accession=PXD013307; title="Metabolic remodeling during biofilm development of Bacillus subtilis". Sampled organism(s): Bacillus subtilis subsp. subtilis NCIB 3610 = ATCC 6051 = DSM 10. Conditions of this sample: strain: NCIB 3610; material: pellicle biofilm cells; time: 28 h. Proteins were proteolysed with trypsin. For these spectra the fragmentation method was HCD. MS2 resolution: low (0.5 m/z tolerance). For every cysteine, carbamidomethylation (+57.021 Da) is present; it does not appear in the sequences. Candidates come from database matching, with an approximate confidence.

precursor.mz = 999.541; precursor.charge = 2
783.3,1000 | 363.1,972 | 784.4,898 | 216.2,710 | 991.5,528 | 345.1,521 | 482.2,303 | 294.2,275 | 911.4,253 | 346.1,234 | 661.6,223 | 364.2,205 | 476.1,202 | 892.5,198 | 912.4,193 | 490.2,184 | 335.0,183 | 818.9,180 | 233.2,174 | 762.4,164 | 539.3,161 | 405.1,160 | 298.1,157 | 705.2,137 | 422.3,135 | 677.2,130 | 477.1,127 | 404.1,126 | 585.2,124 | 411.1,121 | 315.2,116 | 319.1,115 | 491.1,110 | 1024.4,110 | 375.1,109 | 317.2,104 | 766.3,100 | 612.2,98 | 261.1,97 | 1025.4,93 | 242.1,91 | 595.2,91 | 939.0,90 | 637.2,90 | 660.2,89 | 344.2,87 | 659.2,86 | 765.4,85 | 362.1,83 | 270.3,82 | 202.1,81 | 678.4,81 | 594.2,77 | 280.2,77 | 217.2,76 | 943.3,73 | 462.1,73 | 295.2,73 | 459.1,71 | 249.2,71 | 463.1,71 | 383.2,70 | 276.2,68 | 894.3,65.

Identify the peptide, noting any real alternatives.
NTFINSPSLLKPTYQFK, very strong

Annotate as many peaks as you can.
- b2, 216.2
- y2-H2O, 276.2
- y2, 294.2
- a3, 335.0
- b3-H2O, 345.1
- b3, 363.1
- b3 13C, 364.2
- y3-H2O, 404.1
- y3-NH3, 405.1
- y3, 422.3
- b4-NH3, 459.1
- b4, 476.1
- y4, 585.2
- b6-H2O, 659.2
- b6-NH3, 660.2
- y11^2+, 661.6
- b6, 677.2
- y6-H2O, 765.4
- y6-NH3, 766.3
- y6, 783.3
- y7-NH3, 894.3
- y7, 911.4
- y8, 1024.4